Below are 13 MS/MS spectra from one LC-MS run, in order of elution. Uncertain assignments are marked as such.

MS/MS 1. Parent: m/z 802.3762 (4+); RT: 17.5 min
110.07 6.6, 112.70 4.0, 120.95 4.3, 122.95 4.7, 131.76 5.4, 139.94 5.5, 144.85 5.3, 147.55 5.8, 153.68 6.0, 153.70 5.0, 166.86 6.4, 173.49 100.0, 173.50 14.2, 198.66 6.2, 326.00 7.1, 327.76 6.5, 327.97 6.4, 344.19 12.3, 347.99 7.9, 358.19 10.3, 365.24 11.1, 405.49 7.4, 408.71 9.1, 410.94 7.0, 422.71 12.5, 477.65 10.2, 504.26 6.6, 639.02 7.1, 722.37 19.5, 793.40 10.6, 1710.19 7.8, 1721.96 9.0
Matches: {"[+229.1629]-YQGHEVGDENISEEEGTTAHAPQAGGHR selected as M+1": "60%", "none of these": "40%"}
Matched peaks: [(110.07, "immonium H"), (358.19, "b(4)++"), (365.24, "a(1)"), (422.71, "b(5)++"), (504.26, "b(2)-NH3"), (722.37, "y(7)"), (793.40, "y(8)")]

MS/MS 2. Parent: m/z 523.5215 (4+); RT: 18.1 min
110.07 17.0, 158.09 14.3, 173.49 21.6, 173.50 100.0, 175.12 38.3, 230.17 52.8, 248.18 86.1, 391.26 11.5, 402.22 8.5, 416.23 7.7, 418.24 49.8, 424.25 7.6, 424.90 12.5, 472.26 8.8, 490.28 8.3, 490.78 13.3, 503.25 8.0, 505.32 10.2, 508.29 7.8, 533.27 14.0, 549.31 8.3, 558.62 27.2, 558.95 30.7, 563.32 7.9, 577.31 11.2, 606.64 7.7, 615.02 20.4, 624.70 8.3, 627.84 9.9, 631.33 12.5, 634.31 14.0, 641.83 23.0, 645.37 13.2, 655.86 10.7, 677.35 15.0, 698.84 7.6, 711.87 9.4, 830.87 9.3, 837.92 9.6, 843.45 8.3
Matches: {"[+229.1629]-GEREELRAEASTN[+0.9840]SGVR": "99%"}
Formula: C81[13C]4H144N27[15N]O33
Explained intensity: 43%
Matched peaks: [(158.09, "y(1)-NH3"), (175.12, "y(1)"), (230.17, "intact tag"), (416.23, "b(2)"), (418.24, "y(4)"), (472.26, "b(6)++"), (533.27, "y(5)"), (558.62, "b(13)+++"), (558.95, "b(13)+++ iso1"), (577.31, "b(8)-NH3++"), (606.64, "b(15)+++"), (631.33, "y(12)++"), (634.31, "y(6)"), (641.83, "b(9)-NH3++"), (677.35, "b(10)-NH3++")]

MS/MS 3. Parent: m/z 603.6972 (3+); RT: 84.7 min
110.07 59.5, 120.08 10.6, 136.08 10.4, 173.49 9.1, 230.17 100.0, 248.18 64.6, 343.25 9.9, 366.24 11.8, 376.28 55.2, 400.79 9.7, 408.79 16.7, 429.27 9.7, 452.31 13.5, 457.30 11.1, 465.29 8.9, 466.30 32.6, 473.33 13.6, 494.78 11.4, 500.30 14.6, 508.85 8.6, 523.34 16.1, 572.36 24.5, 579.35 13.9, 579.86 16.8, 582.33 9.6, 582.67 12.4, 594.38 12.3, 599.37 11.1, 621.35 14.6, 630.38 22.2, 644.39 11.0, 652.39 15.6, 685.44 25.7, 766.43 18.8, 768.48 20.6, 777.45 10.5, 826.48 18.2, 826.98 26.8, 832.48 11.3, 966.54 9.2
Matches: {"[+229.1629]-K[+229.1629]AGLVDDFEK[+229.1629]": "20%", "[+229.1629]-LYDK[+229.1629]IDPEK[+229.1629] selected as M+1": "20%", "none of these": "60%"}
The evidence is split between these peptides.
Matched peaks under the best match: [(120.08, "immonium F"), (230.17, "intact tag"), (376.28, "y(1)"), (579.35, "b(7)++"), (652.39, "y(3)")]

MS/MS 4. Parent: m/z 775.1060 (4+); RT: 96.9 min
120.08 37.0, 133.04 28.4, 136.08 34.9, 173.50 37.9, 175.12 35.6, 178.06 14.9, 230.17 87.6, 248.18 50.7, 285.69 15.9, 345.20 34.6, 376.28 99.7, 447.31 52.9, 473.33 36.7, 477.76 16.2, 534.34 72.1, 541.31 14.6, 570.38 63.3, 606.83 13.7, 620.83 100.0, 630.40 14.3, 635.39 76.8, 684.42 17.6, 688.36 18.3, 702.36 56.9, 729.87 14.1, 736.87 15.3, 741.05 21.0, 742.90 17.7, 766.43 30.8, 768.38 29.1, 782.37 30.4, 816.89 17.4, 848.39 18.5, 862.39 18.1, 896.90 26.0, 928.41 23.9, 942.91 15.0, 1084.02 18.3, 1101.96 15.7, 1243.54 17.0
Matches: {"[+229.1629]-DLRPQDTGQYC[+57.0215]C[+57.0215]C[+57.0215]FGDQMTSAK[+229.1629] selected as M+1": "99%"}
Formula: C122[13C]8H204N34[15N]2O43S4
Explained intensity: 58%
Matched peaks: [(120.08, "immonium F"), (133.04, "immonium C(cam)"), (136.08, "immonium Y"), (230.17, "intact tag"), (345.20, "b(1)"), (376.28, "y(1)"), (447.31, "y(2)"), (477.76, "b(6)++"), (534.34, "y(3)"), (620.83, "b(9)++"), (635.39, "y(4)"), (702.36, "b(10)++"), (766.43, "y(5)"), (782.37, "b(11)++"), (862.39, "b(12)++"), (1101.96, "b(16)++")]

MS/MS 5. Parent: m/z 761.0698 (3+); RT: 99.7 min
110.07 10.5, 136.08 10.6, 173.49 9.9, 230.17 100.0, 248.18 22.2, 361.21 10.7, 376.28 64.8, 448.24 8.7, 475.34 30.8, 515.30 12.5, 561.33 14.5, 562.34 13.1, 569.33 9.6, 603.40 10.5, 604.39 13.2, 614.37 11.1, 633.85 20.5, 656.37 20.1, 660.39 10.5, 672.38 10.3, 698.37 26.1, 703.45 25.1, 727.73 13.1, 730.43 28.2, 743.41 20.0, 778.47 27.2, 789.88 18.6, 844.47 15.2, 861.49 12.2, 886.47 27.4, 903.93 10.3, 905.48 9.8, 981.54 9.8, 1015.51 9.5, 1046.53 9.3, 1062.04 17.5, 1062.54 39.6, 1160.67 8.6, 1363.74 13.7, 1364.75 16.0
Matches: {"[+229.1629]-VDK[+100.0160]VDEERYDVEVK[+229.1629]": "90%"}
Formula: C94[13C]8H163N21[15N]2O35
Explained intensity: 50%
Matched peaks: [(136.08, "immonium Y"), (230.17, "intact tag"), (376.28, "y(1)"), (475.34, "y(2)"), (569.33, "y(7)++"), (604.39, "y(3)"), (633.85, "y(8)++"), (672.38, "b(3)"), (698.37, "y(9)++"), (703.45, "y(4)"), (789.88, "b(10)++"), (886.47, "b(5)"), (903.93, "b(12)++"), (981.54, "y(6)"), (1015.51, "b(6)")]

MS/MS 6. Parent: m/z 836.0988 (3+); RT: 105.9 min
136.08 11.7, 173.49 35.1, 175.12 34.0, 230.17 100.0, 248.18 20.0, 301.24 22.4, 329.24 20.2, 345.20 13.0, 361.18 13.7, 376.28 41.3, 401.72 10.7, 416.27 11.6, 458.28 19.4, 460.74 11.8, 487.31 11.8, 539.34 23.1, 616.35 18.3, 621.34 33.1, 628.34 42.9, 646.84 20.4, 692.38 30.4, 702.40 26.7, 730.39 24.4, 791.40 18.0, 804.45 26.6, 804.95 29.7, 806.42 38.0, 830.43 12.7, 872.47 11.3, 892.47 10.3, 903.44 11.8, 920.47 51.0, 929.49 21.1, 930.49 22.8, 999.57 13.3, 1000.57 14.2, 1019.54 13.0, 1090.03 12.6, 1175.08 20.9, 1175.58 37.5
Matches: {"[+229.1629]-VSAENAAGVGEPSSPTVYYK[+229.1629], carrying a sodium ion in place of a proton (+21.982 Da) at an undetermined site": "90%"}
Matched peaks: [(136.08, "immonium Y"), (230.17, "intact tag"), (301.24, "a(1)"), (329.24, "b(1)"), (376.28, "y(1)"), (416.27, "b(2)"), (487.31, "b(3)"), (539.34, "y(2)"), (616.35, "b(4)"), (702.40, "y(3)"), (730.39, "b(5)"), (830.43, "prec-NH3+++"), (872.47, "b(7)"), (929.49, "b(8)"), (930.49, "b(8) iso1"), (999.57, "y(6)"), (1000.57, "y(6) iso1")]

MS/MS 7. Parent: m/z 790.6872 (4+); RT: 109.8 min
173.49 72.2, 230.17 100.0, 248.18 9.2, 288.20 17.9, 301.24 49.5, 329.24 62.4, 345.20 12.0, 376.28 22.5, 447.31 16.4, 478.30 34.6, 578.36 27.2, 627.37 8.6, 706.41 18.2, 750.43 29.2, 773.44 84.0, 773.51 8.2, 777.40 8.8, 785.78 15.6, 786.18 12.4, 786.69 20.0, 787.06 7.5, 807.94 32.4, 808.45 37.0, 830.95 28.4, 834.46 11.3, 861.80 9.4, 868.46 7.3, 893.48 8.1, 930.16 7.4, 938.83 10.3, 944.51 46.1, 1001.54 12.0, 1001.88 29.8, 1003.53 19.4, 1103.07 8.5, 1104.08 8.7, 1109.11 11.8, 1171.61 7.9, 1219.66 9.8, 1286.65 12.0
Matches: {"[+229.1629]-VPGK[+229.1629]DTVTQDN[+0.9840]GIRPSSLEQMAK[+229.1629]": "90%"}
Formula: C127[13C]12H234N33[15N]3O44S
Explained intensity: 67%
Taxon: Sus scrofa
Matched peaks: [(230.17, "intact tag"), (301.24, "a(1)"), (329.24, "b(1)"), (345.20, "y(4)-NH3++"), (376.28, "y(1)"), (447.31, "y(2)"), (478.30, "b(5)++"), (578.36, "y(3)"), (627.37, "PGK[+229.1629]D internal"), (706.41, "y(4)"), (750.43, "b(10)++"), (773.44, "y(12)++"), (786.18, "prec-H2O++++"), (807.94, "b(11)++"), (808.45, "b(11)++ iso1"), (830.95, "y(13)++"), (944.51, "y(22)+++"), (1103.07, "y(18)++"), (1219.66, "y(9)")]

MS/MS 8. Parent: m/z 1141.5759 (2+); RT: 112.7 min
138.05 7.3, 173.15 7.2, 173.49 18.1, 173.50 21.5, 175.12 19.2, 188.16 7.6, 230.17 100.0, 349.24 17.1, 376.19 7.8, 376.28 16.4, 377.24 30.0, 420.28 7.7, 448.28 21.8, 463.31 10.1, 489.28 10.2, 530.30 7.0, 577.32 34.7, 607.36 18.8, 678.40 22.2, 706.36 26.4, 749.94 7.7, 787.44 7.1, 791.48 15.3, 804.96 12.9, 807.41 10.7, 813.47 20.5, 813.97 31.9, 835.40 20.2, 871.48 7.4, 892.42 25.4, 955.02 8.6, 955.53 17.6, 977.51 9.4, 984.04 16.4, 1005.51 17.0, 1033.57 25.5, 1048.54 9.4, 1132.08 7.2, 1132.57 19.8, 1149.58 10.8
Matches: {"[+229.1629]-FAEEEGLQTSSSGLQLSNR": "99%"}
Formula: C93[13C]4H157N26[15N]O36
Explained intensity: 57%
Matched peaks: [(175.12, "y(1)"), (230.17, "intact tag"), (349.24, "a(1)"), (376.19, "y(3)"), (377.24, "b(1)"), (420.28, "a(2)"), (448.28, "b(2)"), (489.28, "y(4)"), (577.32, "b(3)"), (706.36, "b(4)"), (787.44, "y(7)"), (807.41, "a(5)"), (835.40, "b(5)"), (892.42, "b(6)"), (977.51, "a(7)"), (1005.51, "b(7)"), (1048.54, "y(10)"), (1132.57, "prec-H2O++"), (1149.58, "y(11)")]

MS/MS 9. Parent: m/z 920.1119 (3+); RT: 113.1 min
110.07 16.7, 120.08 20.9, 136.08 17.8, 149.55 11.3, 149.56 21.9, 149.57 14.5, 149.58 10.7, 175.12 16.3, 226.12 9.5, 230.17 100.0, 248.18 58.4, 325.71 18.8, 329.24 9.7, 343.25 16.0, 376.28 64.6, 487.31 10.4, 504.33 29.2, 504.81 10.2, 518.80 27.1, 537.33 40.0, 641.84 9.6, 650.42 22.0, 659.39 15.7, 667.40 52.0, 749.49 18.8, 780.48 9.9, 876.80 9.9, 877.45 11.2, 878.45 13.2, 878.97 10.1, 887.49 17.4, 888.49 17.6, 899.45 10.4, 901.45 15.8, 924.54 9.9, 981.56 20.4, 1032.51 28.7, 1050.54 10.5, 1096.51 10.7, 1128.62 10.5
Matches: {"[+229.1629]-VAHIVTGEMDSYEP[+15.9949]GAYTEGVMR selected as M+1": "60%", "[+229.1629]-VAHIVTGEMDSYEPGAYTEGVM[+15.9949]R selected as M+1": "20%", "none of these": "20%"}
These differ only in where the modification sits.
Matched peaks under the best match: [(110.07, "immonium H"), (136.08, "immonium Y"), (175.12, "y(1)"), (230.17, "intact tag"), (325.71, "b(4)++"), (329.24, "b(1)"), (518.80, "b(8)++"), (537.33, "b(3)"), (641.84, "b(10)++"), (650.42, "b(4)"), (749.49, "b(5)"), (1096.51, "y(10)")]

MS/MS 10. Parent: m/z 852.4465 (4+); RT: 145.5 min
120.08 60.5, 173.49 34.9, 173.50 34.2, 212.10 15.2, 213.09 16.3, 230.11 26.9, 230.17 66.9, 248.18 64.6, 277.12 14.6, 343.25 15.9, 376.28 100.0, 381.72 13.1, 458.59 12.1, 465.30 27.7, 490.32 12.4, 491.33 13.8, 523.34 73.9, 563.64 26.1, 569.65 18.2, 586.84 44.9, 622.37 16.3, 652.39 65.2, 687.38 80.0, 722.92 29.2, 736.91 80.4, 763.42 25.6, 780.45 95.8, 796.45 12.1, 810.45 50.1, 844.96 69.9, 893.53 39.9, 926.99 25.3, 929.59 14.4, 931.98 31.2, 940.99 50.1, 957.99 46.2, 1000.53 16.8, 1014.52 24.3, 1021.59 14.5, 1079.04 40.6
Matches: {"[+229.1629]-K[+229.1629]RADGANSNVFS[+27.9949]M[+15.9949]FEQTQIQEFK[+229.1629]": "20%", "[+229.1629]-K[+229.1629]RADGANS[+27.9949]NVFSM[+15.9949]FEQTQIQEFK[+229.1629]": "20%", "none of these": "60%"}
These differ only in where the modification sits.
Matched peaks under the best match: [(120.08, "immonium F"), (212.10, "QT-H2O internal"), (230.11, "QT internal"), (230.17, "intact tag"), (277.12, "FE internal"), (376.28, "y(1)"), (381.72, "y(4)-H2O++"), (465.30, "b(4)++"), (523.34, "y(2)"), (652.39, "y(3)"), (763.42, "y(4)-NH3"), (780.45, "y(4)"), (893.53, "y(5)"), (929.59, "b(4)"), (931.98, "b(13)-H2O++"), (940.99, "b(13)++"), (1014.52, "b(14)++"), (1021.59, "y(6)"), (1079.04, "b(15)++")]

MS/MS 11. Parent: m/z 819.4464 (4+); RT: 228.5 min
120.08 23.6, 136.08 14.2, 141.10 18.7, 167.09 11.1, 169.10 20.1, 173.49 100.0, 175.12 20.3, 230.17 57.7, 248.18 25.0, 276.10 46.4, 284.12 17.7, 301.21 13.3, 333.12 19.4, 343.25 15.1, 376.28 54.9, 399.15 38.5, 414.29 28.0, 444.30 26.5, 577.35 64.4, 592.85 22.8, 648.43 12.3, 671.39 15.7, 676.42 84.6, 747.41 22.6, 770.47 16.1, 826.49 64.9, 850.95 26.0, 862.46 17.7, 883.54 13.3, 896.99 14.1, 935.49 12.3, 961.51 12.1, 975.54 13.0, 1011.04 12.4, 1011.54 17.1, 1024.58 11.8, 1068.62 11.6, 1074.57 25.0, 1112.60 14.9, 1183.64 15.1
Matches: {"[+229.1629]-LTPIGDPTMVVEWLH[+57.0215]DGK[+229.1629]PLEAANR": "35%", "none of these": "65%"}
Matched peaks: [(175.12, "y(1)"), (230.17, "intact tag"), (343.25, "b(1)"), (444.30, "b(2)"), (592.85, "y(9)++"), (747.41, "y(11)++"), (826.49, "b(6)"), (896.99, "y(13)++"), (961.51, "y(14)++"), (1011.04, "y(15)++"), (1011.54, "y(15)++ iso1"), (1024.58, "b(8)")]

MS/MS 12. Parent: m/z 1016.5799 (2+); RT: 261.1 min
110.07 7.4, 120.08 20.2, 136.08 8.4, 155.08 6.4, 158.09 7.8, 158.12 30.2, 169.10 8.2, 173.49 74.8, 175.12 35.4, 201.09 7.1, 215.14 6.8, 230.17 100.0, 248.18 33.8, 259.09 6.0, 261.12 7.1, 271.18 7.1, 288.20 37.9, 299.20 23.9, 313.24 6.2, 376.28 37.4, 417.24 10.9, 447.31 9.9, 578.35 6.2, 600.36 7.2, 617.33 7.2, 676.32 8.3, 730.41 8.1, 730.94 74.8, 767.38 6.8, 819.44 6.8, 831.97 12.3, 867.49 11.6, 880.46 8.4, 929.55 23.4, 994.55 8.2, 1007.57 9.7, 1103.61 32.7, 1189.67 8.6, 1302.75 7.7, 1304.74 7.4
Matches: {"[+229.1629]-ILASDK[+72.0211]PYILAEELR": "70%", "none of these": "30%"}
Matched peaks: [(136.08, "immonium Y"), (158.09, "y(1)-NH3"), (175.12, "y(1)"), (230.17, "intact tag"), (271.18, "y(2)-NH3"), (288.20, "y(2)"), (417.24, "y(3)"), (617.33, "y(5)"), (730.41, "y(6)"), (929.55, "b(6)"), (1007.57, "prec-H2O++"), (1103.61, "y(9)"), (1189.67, "b(8)"), (1302.75, "b(9)")]

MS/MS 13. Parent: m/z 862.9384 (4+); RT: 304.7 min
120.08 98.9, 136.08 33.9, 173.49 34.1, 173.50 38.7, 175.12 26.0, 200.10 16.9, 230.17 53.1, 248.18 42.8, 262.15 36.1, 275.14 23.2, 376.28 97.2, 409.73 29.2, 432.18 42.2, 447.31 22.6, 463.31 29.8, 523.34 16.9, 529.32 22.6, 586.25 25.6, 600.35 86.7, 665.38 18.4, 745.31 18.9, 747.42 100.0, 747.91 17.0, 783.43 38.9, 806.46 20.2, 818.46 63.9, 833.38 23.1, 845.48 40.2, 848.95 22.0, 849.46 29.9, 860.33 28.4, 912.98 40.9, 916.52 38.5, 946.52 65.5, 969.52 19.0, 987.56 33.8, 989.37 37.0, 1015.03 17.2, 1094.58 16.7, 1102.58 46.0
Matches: {"[+229.1629]-LAASEAATAITHQAMQILGGMGYVTEMPAER selected as M+1": "60%", "none of these": "40%"}
Matched peaks: [(136.08, "immonium Y"), (175.12, "y(1)"), (230.17, "intact tag"), (747.91, "b(13)++"), (783.43, "b(14)++"), (833.38, "y(7)"), (848.95, "b(15)++"), (849.46, "b(15)++ iso1"), (912.98, "b(16)++"), (969.52, "b(17)++")]

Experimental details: The sample was prepared from Sus scrofa domesticus. The digestion used trypsin. The instrument was Orbitrap Fusion, and the fragmentation method was HCD.